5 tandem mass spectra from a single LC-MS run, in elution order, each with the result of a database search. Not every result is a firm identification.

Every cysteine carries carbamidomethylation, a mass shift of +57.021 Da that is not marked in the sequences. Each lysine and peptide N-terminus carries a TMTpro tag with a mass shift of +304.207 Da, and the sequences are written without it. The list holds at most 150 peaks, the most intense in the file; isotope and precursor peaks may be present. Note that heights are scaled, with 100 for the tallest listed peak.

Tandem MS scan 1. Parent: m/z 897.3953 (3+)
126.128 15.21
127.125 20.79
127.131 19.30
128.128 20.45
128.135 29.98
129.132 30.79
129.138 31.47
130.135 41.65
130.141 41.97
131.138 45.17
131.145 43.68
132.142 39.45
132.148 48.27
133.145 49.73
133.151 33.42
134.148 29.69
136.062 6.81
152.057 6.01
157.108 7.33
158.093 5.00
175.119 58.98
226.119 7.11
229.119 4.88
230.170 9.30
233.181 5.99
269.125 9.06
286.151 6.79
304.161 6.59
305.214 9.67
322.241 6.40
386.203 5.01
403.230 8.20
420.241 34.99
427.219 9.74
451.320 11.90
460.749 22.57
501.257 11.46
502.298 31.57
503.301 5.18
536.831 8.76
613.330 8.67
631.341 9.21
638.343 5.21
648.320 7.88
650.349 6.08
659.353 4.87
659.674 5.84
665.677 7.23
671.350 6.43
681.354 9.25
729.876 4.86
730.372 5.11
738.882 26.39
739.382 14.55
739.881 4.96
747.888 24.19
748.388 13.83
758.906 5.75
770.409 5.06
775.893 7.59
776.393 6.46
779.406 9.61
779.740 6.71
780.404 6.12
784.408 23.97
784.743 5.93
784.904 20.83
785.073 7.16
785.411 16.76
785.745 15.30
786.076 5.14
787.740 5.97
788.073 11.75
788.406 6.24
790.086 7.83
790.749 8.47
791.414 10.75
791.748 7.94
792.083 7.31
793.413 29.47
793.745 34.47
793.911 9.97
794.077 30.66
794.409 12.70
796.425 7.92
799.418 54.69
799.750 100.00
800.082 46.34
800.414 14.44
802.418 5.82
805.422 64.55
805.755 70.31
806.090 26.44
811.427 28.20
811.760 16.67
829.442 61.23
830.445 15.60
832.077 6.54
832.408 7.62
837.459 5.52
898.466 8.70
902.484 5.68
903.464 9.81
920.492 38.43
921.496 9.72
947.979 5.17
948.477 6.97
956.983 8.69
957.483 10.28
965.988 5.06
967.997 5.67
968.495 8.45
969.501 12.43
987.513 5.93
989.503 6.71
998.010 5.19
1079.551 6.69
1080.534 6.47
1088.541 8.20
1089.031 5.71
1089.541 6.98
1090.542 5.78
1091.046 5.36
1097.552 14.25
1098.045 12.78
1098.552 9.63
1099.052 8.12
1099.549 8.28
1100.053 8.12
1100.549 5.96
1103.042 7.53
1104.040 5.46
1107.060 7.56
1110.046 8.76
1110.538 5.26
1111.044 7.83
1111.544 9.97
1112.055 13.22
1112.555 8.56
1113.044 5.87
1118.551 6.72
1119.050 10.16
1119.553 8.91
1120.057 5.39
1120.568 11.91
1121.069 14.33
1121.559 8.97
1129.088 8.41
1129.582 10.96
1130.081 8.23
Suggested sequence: unidentified
Neutral mass: 2689.164 Da

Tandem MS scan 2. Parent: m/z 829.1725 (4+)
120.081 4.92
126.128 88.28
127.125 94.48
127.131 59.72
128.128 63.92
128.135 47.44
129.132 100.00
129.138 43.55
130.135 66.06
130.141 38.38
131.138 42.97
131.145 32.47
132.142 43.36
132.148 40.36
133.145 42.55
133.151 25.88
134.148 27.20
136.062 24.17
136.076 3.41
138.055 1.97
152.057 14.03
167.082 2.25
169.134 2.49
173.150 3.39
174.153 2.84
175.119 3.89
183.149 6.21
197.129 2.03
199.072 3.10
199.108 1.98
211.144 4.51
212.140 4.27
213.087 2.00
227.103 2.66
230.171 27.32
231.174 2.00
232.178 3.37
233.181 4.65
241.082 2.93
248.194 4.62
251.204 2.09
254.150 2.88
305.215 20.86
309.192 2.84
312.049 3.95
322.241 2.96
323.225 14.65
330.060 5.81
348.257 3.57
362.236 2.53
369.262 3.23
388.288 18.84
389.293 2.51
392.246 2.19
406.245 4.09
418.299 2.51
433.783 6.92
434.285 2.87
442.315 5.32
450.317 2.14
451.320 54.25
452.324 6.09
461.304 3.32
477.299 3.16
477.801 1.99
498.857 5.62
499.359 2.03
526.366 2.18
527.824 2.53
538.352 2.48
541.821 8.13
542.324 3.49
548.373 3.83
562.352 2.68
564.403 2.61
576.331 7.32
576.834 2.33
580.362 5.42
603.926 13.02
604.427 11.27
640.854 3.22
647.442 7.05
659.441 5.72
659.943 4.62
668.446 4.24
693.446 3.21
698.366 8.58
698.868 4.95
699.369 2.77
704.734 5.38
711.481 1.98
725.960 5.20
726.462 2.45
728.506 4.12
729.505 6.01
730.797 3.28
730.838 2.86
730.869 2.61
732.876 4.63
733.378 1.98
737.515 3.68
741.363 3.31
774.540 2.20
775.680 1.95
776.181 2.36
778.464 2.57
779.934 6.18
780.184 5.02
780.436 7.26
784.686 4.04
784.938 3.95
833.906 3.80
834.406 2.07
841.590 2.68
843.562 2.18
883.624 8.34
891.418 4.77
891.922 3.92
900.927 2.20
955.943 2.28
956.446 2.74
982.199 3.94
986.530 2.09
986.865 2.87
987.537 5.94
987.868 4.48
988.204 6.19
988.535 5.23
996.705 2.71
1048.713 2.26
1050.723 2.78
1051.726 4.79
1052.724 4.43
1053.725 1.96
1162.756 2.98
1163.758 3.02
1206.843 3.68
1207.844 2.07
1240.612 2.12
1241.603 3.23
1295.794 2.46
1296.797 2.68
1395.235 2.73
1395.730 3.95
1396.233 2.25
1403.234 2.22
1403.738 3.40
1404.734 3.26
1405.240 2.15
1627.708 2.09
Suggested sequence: KESES[Phospho]EDS[Phospho]SDDEPLIKK via the M+1 peak [50%]; else KESES[Phospho]EDSS[Phospho]DDEPLIKK via the M+1 peak [50%]
The fragments leave the site open.
Species: Mus musculus; Neutral mass: 3312.661 Da (M+1 peak)
Marked peaks (top candidate):
- reporter ion, 129.13
- reporter ion, 127.13
- reporter ion, 126.13
- reporter ion, 130.14
- reporter ion, 128.13
- reporter ion, 127.13
- y1, 451.32
- reporter ion, 128.14
- reporter ion, 129.14
- reporter ion, 132.14
- reporter ion, 131.14
- reporter ion, 133.15
- reporter ion, 132.15
- reporter ion, 130.14
- reporter ion, 131.15
- reporter ion, 134.15
- reporter ion, 133.15
- cleaved tag, 305.22
- y5(2+), 603.93
- y5(2+) M+1, 604.43
- b7-H3PO4(2+), 698.37
- y2, 883.62
- b4(2+), 541.82
- b5-H3PO4(2+), 576.33
- b2(2+), 433.78
- y1 M+1, 452.32
- y6-H2O(2+), 659.44
- y3(2+), 498.86
- y2(2+), 442.32
- y7(2+), 725.96
- b7-H3PO4(2+) M+1, 698.87
- y6-H2O(2+) M+1, 659.94
- y6(2+), 668.45
- y5, 1206.84
- b1, 737.52
- b4(2+) M+1, 542.32
- b1(2+), 369.26
- b6-H3PO4(2+), 640.85
- b3(2+), 477.30
- b2(2+) M+1, 434.29
- b7-H3PO4(2+) M+2, 699.37
- y3, 996.71
- y7(2+) M+1, 726.46
- b5-H3PO4(2+) M+1, 576.83
- y5 M+1, 1207.84
- y3(2+) M+1, 499.36
- b3(2+) M+1, 477.80

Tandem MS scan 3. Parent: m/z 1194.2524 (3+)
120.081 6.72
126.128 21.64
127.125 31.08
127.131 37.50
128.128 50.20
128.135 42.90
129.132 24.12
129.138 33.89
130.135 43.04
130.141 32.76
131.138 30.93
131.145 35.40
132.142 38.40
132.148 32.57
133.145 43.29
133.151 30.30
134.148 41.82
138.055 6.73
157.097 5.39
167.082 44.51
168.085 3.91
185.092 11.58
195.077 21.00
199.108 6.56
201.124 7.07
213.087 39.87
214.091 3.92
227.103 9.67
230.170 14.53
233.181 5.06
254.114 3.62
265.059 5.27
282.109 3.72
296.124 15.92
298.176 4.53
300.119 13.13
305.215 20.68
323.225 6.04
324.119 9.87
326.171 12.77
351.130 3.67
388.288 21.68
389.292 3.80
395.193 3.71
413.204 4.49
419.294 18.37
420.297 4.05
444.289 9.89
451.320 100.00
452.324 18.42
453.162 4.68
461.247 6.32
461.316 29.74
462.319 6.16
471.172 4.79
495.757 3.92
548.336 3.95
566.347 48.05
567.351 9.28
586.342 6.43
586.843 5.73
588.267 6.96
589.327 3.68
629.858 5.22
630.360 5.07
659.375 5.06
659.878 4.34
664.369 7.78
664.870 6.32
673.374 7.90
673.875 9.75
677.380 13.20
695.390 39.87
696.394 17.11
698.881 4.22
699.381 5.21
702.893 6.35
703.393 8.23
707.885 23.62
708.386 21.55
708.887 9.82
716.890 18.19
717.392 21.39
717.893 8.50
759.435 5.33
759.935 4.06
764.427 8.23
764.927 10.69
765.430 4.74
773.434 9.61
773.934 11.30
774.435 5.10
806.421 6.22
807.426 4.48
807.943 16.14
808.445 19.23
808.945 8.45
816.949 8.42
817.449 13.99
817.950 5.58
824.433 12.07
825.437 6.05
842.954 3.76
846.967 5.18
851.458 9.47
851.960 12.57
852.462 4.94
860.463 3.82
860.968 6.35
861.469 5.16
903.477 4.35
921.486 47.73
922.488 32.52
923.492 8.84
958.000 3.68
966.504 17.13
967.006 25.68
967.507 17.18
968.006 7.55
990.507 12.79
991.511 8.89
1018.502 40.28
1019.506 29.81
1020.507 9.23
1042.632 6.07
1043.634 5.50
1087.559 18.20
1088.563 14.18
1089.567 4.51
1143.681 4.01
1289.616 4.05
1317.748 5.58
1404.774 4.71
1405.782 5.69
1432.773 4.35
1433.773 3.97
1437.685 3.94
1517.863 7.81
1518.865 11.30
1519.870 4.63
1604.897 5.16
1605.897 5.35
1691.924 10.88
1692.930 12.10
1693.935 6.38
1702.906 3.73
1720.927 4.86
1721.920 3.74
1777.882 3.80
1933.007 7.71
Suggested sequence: RPPSQSLTSSSLSSPDIFDSPS[Phospho]PEEDK via the M+2 peak [98%]
Share of listed intensity explained: 81%; Species: Mus musculus; Neutral mass: 3579.735 Da (M+2 peak); Residues the ladder does not order: P2-T8, P15-D16, I17-S22
Marked peaks:
- y1, 451.32
- reporter ion, 128.13
- y2, 566.35
- y5, 921.49
- int(PS-H2O), 167.08
- reporter ion, 133.15
- reporter ion, 130.14
- reporter ion, 128.14
- reporter ion, 134.15
- int(PD), 213.09
- y3, 695.39
- reporter ion, 132.14
- reporter ion, 127.13
- reporter ion, 131.15
- reporter ion, 129.14
- reporter ion, 130.14
- reporter ion, 132.15
- y5 M+1, 922.49
- reporter ion, 127.13
- reporter ion, 131.14
- reporter ion, 133.15
- b1, 461.32
- b16(2+) M+1, 967.01
- reporter ion, 129.13
- b11-H2O(2+), 707.89
- reporter ion, 126.13
- b11-H2O(2+) M+1, 708.39
- b11(2+) M+1, 717.39
- cleaved tag, 305.22
- b13-H2O(2+) M+1, 808.45
- y1 M+1, 452.32
- y7-H3PO4, 1087.56
- b11(2+), 716.89
- b16(2+) M+2, 967.51
- b16(2+), 966.50
- y3 M+1, 696.39
- b13-H2O(2+), 807.94
- y7-H3PO4 M+1, 1088.56
- b13(2+) M+1, 817.45
- y3-H2O, 677.38
- int(SPD), 300.12
- y6-H3PO4, 990.51
- int(PDI), 326.17
- b14-H2O(2+) M+1, 851.96
- y4, 824.43
- int(PS), 185.09
- b12(2+) M+1, 773.93
- b12-H2O(2+) M+1, 764.93
- b11-H2O(2+) M+2, 708.89
- b10(2+) M+1, 673.88
- int(PE), 227.10
- b12(2+), 773.43
- b14-H2O(2+), 851.46
- y2 M+1, 567.35
- y6-H3PO4 M+1, 991.51
- y5 M+2, 923.49
- b11(2+) M+2, 717.89
- b13-H2O(2+) M+2, 808.95
- b13(2+), 816.95
- b12-H2O(2+), 764.43
- b10(2+), 673.37
- b10-H2O(2+), 664.37
- b16(2+) M+3, 968.01
- int(SL), 201.12
- int(PDIFD), 588.27
- immonium F, 120.08
- int(PE-CO), 199.11
- b8(2+), 586.34
- b14(2+) M+1, 860.97
- b10-H2O(2+) M+1, 664.87
- y5(2+), 461.25
- y4-H2O, 806.42
- b1 M+1, 462.32
- y4 M+1, 825.44
- b8(2+) M+1, 586.84
- a11 M+1, 1405.78
- b13(2+) M+2, 817.95
- int(PS-CO), 157.10
- int(PS[Phospho]), 265.06
- b9(2+), 629.86
- b14(2+) M+2, 861.47
- b12(2+) M+2, 774.44
- b9(2+) M+1, 630.36
- b14-H2O(2+) M+2, 852.46
- int(PEED), 471.17
- b12-H2O(2+) M+2, 765.43
- a11, 1404.77
- y7-H3PO4 M+2, 1089.57
- int(SPDI), 413.20
- y4-H2O M+1, 807.43
- y5-H2O, 903.48
- b11, 1432.77
- y9-H3PO4, 1289.62
- b11 M+1, 1433.77
- y2-H2O, 548.34
- int(PD) M+1, 214.09
- y6-H3PO4(2+), 495.76
- int(PS-H2O) M+1, 168.09
- b14(2+), 860.46
- b14-NH3, 1702.91
- int(SPD-H2O), 282.11
- b16-NH3(2+), 958.00

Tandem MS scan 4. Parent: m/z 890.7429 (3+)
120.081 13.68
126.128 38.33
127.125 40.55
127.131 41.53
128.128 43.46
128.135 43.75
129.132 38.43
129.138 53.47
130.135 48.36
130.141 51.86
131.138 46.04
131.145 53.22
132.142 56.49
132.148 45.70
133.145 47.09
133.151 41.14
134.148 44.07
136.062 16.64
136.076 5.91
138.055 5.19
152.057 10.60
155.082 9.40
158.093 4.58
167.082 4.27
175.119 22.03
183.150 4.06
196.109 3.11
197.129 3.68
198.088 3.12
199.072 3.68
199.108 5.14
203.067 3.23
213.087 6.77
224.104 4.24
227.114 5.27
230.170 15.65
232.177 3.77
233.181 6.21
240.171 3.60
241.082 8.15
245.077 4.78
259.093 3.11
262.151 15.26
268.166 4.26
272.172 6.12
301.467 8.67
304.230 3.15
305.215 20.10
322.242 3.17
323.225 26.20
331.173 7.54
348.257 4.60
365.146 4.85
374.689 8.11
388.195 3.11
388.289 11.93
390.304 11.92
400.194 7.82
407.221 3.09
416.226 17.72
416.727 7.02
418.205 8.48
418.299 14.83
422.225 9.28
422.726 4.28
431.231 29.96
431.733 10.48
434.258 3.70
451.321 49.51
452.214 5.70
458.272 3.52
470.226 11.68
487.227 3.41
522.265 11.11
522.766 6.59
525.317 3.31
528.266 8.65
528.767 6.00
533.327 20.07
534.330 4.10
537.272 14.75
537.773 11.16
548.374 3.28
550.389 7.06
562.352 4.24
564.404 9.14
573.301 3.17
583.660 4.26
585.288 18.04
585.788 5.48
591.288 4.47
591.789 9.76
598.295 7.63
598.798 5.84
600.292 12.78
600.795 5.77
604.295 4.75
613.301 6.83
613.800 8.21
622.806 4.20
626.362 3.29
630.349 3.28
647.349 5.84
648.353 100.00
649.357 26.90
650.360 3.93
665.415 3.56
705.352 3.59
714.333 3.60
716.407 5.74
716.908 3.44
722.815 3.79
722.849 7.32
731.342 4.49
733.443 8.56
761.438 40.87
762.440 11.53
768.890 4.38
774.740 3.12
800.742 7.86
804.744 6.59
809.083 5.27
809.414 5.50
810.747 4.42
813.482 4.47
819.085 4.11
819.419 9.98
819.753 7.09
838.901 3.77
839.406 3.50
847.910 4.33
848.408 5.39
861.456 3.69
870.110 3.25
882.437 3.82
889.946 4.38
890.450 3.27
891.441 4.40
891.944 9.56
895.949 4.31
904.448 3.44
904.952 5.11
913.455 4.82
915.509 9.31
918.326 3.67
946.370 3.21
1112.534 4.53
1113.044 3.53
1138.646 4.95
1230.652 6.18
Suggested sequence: IDDIPGLSDTS[Phospho]PDLSSRSS[Phospho]SR via the M+1 peak [50%]; else IDDIPGLSDTS[Phospho]PDLSSRS[Phospho]SSR via the M+1 peak [10%]; else IDDIPGLSDT[Phospho]SPDLSSRSS[Phospho]SR via the M+1 peak [10%]
The fragments leave the site open.
Neutral mass: 2669.207 Da (M+1 peak)
Marked peaks (top candidate):
- b3, 648.35
- reporter ion, 132.14
- reporter ion, 129.14
- reporter ion, 131.15
- reporter ion, 130.14
- reporter ion, 130.14
- reporter ion, 133.15
- reporter ion, 131.14
- reporter ion, 132.15
- reporter ion, 134.15
- reporter ion, 128.14
- reporter ion, 128.13
- reporter ion, 127.13
- reporter ion, 133.15
- b4, 761.44
- reporter ion, 127.13
- reporter ion, 129.13
- reporter ion, 126.13
- y8-H3PO4(2+), 431.23
- b3 M+1, 649.36
- y1, 175.12
- cleaved tag, 305.22
- b2, 533.33
- y2, 262.15
- b1, 418.30
- y10-H3PO4(2+), 537.27
- a1, 390.30
- int(PGLSD), 470.23
- b4 M+1, 762.44
- y10-H3PO4(2+) M+1, 537.77
- y8-H3PO4(2+) M+1, 431.73
- b6, 915.51
- a4, 733.44
- y4-H3PO4, 418.21
- y7-H3PO4(2+), 374.69
- y3-H3PO4, 331.17
- b9, 1230.65
- y1-NH3, 158.09
- int(IPG), 268.17
- b2 M+1, 534.33
- b3 M+2, 650.36
- y8-H3PO4, 861.46
- b3-H2O, 630.35
- y17-NH3(2+), 946.37

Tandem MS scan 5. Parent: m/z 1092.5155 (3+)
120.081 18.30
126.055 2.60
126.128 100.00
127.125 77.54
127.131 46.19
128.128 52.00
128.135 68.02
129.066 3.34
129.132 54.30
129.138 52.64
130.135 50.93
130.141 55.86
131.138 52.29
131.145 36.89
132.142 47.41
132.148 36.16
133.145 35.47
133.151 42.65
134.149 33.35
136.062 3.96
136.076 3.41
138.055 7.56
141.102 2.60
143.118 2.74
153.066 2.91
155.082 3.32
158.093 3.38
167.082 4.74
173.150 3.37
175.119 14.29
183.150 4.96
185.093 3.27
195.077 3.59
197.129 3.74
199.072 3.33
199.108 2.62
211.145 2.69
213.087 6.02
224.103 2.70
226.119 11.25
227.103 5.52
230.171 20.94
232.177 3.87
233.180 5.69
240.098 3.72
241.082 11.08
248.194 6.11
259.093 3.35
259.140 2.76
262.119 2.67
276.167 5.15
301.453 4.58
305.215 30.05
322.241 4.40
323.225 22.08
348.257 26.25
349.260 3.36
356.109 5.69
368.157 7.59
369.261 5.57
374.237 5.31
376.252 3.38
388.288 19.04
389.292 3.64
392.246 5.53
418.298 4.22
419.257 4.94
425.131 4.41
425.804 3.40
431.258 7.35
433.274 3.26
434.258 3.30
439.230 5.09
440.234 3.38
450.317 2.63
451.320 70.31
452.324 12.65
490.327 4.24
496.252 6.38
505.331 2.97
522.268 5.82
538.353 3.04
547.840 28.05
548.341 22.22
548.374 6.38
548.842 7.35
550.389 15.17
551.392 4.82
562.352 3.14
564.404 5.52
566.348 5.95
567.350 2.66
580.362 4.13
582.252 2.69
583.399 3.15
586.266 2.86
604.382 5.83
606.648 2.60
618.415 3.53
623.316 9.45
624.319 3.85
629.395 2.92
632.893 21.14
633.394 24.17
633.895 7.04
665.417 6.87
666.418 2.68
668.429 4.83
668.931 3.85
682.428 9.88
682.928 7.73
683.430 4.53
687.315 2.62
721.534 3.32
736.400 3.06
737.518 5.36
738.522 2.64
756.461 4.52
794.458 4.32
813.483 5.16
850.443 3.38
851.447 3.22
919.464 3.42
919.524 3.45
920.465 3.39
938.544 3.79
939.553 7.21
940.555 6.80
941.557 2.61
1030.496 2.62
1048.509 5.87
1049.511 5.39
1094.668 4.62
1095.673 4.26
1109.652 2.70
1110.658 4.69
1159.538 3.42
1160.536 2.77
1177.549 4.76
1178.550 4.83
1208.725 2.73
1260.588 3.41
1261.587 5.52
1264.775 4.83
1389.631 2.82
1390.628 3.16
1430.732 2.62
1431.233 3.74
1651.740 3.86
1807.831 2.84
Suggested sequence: KLEDLGVFN[Deamidated]ET[Phospho]EES[Phospho]NLTM[Oxidation]YTR via the M+1 peak [40%]; else KLEDLGVFNET[Phospho]EES[Phospho]NLTM[Oxidation]YTR via the M+2 peak [20%]; else KLEDLGVFNETEES[Phospho]NLT[Phospho]M[Oxidation]YTR via the M+2 peak [20%]; else KLEDLGVFNET[Phospho]EESNLT[Phospho]M[Oxidation]YTR via the M+2 peak [5%]
Species: Mus musculus; Neutral mass: 3274.525 Da (M+1 peak)
Marked peaks (top candidate):
- reporter ion, 126.13
- reporter ion, 127.13
- reporter ion, 128.14
- reporter ion, 130.14
- reporter ion, 129.13
- reporter ion, 129.14
- reporter ion, 131.14
- reporter ion, 128.13
- reporter ion, 130.14
- reporter ion, 132.14
- reporter ion, 127.13
- reporter ion, 133.15
- reporter ion, 131.15
- reporter ion, 132.15
- reporter ion, 133.15
- reporter ion, 134.15
- cleaved tag, 305.22
- b4(2+), 547.84
- b6(2+) M+1, 633.39
- b4(2+) M+1, 548.34
- b6(2+), 632.89
- immonium F, 120.08
- y1, 175.12
- b7(2+), 682.43
- y5-CH4SO, 623.32
- b7(2+) M+1, 682.93
- b4(2+) M+2, 548.84
- b6(2+) M+2, 633.90
- b5(2+), 604.38
- y4-CH4SO, 522.27
- b1(2+), 369.26
- b1, 737.52
- y2, 276.17
- y3, 439.23
- b6, 1264.78
- b4, 1094.67
- b7(2+) M+2, 683.43
- b4 M+1, 1095.67
- b3(2+), 490.33
- y5-CH4SO M+1, 624.32
- immonium Y, 136.08
- b2(2+), 425.80
- y1-NH3, 158.09
- y7-CH4SO, 850.44
- y7-CH4SO M+1, 851.45
- y6-CH4SO, 736.40
- y4, 586.27
- y2-NH3, 259.14
- b1 M+1, 738.52
- y5, 687.32

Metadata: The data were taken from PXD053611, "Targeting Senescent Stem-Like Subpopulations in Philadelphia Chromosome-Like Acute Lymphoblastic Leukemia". This one is from Mus musculus. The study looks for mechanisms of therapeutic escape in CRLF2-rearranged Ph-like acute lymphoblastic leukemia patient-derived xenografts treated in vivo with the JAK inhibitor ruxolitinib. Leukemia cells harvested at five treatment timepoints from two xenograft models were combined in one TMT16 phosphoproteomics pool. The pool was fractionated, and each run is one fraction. Cells were lysed, digested, desalted and labelled with TMT16, then pooled. The pool was separated by high-pH HPLC into 40 fractions concatenated to 20. Phosphopeptides were enriched with TiO2 and analysed on a Q Exactive HF. Recorded for this sample: run type: fraction series; material: leukemia cells from xenograft; health: CRLF2-rearranged Ph-like B-cell acute lymphoblastic leukemia; treatment: ruxolitinib in vivo; extract: TiO2 phosphopeptide enrichment; mixed channels: ruxolitinib 0, 3, 7, 28, 56 days in two xenograft models; fraction: 8. Proteins were cut into peptides with trypsin. Data were collected with HCD fragmentation on Q Exactive HF.